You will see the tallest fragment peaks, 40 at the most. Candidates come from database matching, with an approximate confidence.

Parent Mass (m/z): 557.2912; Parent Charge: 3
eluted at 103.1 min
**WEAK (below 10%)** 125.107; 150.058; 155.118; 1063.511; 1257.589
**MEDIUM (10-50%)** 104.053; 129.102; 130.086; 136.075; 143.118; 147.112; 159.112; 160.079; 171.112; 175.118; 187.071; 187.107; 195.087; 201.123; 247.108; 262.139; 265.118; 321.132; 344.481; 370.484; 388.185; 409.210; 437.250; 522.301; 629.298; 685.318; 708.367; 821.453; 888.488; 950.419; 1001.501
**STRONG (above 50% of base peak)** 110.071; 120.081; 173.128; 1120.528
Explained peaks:
110.071  H immonium
120.081  F immonium
129.102  y1-H2O
130.086  y1-NH3
143.118  internal GI-CO
147.112  y1
159.112  internal SV-CO
171.112  internal GI
173.128  a2
187.107  internal SV
195.087  internal HG
201.123  b2
262.139  y2
409.210  y3
437.250  internal SVLH
629.298  y11^2
685.318  y5
888.488  b9
950.419  y8
1063.511  y9
1120.528  y10
1257.589  y11
Ranked matches: {"LSVLHGIN[-17.0265]APEFFDK": 0.70, "none of these": 0.30}
Observed mass: 1668.852 Da

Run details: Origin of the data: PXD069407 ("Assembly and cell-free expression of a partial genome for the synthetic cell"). A multicistronic plasmid carrying several genes relevant to a synthetic cell, forming a partial minimal genome, was expressed in the recombinant PURE cell-free system. Sample conditions: material: cell-free expression reaction (PURE system); time: 16 h at 37 °C; extract: tryptic digest. Peptides were generated by digestion with trypsin. The measurements were made on Q Exactive.